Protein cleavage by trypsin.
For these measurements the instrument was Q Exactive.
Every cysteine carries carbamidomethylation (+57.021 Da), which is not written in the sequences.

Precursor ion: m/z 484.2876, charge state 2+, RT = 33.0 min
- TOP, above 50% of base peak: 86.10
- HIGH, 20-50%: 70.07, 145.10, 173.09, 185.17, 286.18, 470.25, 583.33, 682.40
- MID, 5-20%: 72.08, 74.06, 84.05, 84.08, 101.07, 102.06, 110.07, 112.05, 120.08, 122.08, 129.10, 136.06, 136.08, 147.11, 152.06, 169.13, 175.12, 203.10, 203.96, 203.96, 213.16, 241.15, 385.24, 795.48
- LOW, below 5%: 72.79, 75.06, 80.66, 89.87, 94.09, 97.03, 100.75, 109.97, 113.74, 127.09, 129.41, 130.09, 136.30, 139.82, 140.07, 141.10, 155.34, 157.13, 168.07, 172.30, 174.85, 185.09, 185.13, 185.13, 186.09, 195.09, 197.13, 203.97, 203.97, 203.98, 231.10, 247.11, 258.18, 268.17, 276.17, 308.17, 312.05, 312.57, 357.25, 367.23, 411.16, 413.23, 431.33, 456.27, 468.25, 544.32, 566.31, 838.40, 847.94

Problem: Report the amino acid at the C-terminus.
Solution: R, arginine.

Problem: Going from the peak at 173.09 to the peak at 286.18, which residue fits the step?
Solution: The difference is 113.09, which corresponds to leucine or isoleucine (L/I), residue mass 113.08.

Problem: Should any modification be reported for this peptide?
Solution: Nope.

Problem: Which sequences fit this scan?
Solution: TALVLASHR [0.99]

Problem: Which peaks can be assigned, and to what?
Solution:
72.08 → imm V
74.06 → a1
86.10 → imm L/I
110.07 → imm H
145.10 → a2
157.13 → internal AL-CO
173.09 → b2
175.12 → y1
185.13 → internal AL
185.17 → internal LV-CO
213.16 → internal LV
258.18 → a3
268.17 → b3-H2O
286.18 → b3
357.25 → a4
367.23 → b4-H2O
385.24 → b4
470.25 → y4
566.31 → y5-NH3
583.33 → y5
682.40 → y6
795.48 → y7

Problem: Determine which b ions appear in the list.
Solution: b2, b3 and b4.

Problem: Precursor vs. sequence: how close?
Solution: The deviation from the calculated m/z of 484.2878 is -0.4 ppm.